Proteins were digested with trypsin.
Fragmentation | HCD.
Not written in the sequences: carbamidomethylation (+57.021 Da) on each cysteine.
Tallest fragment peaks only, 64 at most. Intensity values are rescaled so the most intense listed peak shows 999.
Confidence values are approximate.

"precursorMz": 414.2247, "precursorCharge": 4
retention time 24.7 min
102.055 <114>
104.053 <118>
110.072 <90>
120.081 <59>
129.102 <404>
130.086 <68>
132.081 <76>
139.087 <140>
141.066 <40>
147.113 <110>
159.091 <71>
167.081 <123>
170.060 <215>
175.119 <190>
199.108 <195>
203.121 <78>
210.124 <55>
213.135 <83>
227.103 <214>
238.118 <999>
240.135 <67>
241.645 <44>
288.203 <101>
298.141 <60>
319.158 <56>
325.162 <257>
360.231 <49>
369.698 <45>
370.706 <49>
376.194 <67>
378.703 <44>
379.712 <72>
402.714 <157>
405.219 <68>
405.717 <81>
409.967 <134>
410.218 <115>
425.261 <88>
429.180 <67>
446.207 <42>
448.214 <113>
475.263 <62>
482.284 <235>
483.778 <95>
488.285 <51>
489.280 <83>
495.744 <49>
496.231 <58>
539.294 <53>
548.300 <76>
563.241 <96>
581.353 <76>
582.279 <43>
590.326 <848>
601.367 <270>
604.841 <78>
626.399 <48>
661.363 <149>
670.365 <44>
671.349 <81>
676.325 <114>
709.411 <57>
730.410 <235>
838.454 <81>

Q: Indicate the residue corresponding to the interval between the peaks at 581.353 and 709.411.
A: That is a gap of 128.058, so it matches glutamine (Q) (residue mass 128.059).

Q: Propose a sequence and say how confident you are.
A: KADMLEKEQVGHIR (99%)

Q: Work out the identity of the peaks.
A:
175.12,y1
288.20,y2
425.26,y3
213.14,y3++
482.28,y4
241.65,y4++
581.35,y5
709.41,y6
838.45,y7
483.78,y8++
548.30,y9++
604.84,y10++
670.37,y11++
446.21,b4
475.26,y8-NH3++
539.29,y9-H2O++
661.36,y11-H2O++
298.14,b3-NH3
429.18,b4-NH3
409.97,parent-NH3++++
102.06,E immonium
104.05,M immonium
110.07,H immonium
410.22,parent-NH3++++ isotope

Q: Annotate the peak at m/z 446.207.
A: m/z 446.207 is b4: the first 4 residues (KADM), charge 1+.

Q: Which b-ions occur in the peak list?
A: b4.

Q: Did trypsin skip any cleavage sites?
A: 2, namely after K1 and K7.